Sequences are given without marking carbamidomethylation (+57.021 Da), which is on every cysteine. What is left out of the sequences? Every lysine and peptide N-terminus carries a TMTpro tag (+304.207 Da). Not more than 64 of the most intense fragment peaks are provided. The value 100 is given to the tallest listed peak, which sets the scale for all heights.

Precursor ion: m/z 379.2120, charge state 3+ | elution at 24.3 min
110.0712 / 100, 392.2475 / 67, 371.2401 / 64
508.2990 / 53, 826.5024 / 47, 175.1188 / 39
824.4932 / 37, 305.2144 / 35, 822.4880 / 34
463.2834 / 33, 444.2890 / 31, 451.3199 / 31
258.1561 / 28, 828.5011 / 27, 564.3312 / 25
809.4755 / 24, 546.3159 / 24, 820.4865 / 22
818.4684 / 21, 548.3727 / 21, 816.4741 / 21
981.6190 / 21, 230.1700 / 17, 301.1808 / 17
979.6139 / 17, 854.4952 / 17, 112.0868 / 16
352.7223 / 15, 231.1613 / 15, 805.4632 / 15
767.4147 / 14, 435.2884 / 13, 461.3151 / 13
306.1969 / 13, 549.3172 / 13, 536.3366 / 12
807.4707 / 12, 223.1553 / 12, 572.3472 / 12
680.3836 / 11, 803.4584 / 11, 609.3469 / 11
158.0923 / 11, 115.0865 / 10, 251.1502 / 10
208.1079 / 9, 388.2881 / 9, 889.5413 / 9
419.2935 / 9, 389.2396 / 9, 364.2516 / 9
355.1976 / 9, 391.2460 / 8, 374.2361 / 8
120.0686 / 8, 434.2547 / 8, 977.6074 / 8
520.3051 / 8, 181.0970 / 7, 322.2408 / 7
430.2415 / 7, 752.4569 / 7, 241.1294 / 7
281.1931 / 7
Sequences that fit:
- SATHLM(ox)R - 0.90
Molecular formula: C41[13C]7H83N13[15N]2O14S
Calculated mass: 1134.6140 Da
Share of listed intensity explained: 44%
Bond coverage: 4 of 6
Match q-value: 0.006
Source protein: Annexin A8 (Anxa8, O35640)
Position in protein: 209-215
Protein's organism: Mus musculus
Annotation: {"110.0712": "Imm-H", "112.0868": "Imm-R-NH3", "158.0923": "y_1-NH3", "175.1188": "y_1", "258.1561": "y_2-CH4SO", "305.2144": "whole tag", "364.2516": "a_1", "371.2401": "y_3-CH4SO", "392.2475": "b_1", "435.2884": "a_2", "463.2834": "b_2", "508.2990": "y_4-CH4SO", "536.3366": "a_3", "546.3159": "b_3-H2O", "564.3312": "b_3", "609.3469": "y_5-CH4SO", "680.3836": "y_6-CH4SO"}

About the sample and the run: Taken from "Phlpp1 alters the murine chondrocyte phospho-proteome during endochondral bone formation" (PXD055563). Source species: Mus musculus. Proteins were proteolysed with trypsin. What were the spectra measured on? Orbitrap Fusion Lumos.